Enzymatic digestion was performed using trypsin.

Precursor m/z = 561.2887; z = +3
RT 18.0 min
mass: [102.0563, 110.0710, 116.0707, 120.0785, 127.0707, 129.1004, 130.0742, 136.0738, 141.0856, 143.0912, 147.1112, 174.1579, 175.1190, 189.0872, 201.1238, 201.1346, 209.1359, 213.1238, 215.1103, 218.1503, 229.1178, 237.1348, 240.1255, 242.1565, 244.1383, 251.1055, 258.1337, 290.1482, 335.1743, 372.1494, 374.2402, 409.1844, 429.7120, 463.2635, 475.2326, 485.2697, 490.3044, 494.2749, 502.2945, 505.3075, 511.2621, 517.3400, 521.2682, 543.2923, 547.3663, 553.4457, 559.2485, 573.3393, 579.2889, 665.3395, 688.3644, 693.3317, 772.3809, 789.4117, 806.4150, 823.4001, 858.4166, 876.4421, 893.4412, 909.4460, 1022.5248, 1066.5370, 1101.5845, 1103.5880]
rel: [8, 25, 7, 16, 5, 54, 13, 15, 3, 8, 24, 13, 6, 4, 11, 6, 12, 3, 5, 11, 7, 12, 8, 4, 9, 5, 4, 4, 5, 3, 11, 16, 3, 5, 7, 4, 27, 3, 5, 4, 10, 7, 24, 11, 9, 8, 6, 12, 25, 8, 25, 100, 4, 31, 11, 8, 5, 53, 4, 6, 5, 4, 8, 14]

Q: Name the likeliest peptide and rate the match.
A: HVGDLGNISTDAQGVAK [secure]

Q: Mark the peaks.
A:
* 110.0710 = H immonium
* 147.1112 = y1
* 189.0872 = ST internal
* 201.1238 = y2-NH3
* 218.1503 = y2
* 229.1178 = DL internal
* 237.1348 = b2
* 290.1482 = b6²⁺
* 372.1494 = DAQG internal
* 374.2402 = y4
* 409.1844 = b4
* 485.2697 = y5-NH3
* 502.2945 = y5
* 573.3393 = y6
* 579.2889 = b6
* 665.3395 = a7
* 688.3644 = y7
* 693.3317 = b7
* 772.3809 = y8-NH3
* 789.4117 = y8
* 806.4150 = b8
* 876.4421 = y9
* 893.4412 = b9

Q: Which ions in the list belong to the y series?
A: y1, y2, y4, y5, y6, y7, y8 and y9.

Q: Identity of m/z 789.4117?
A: At m/z 789.4117 the ion is y8, which denotes the last 8 residues (TDAQGVAK), charge 1+.

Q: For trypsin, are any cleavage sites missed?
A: None.

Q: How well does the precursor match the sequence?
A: The mass error is +0.7 ppm, as the calculated m/z is 561.2883.